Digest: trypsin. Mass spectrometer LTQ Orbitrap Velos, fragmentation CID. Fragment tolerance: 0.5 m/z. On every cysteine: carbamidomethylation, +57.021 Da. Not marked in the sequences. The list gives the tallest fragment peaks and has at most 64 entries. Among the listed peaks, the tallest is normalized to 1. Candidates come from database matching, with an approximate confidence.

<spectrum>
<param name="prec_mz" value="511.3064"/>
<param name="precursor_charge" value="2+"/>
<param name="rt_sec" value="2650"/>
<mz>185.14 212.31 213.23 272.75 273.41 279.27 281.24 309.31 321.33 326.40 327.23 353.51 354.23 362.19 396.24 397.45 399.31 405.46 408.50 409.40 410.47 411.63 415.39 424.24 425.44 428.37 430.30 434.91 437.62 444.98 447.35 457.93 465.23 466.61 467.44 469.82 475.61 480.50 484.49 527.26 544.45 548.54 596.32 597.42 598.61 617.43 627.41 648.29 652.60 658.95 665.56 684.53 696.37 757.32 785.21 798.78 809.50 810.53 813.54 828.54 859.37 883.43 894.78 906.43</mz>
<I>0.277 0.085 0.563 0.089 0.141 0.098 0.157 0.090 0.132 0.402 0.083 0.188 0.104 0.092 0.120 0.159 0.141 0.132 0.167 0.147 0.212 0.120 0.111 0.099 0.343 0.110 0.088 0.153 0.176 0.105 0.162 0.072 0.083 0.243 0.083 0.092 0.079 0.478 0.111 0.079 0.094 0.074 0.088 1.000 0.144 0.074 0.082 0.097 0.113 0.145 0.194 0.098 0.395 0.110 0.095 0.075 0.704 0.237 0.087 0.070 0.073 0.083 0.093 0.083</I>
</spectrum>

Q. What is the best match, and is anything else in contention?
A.
1) VLLVTSAYR - 0.98

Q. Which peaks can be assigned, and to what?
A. 213.23 -> b2; 326.40 -> b3; 405.46 -> y7(2+); 425.44 -> b4; 597.42 -> y5; 598.61 -> y5+i; 684.53 -> b7; 696.37 -> y6; 809.50 -> y7; 810.53 -> y7+i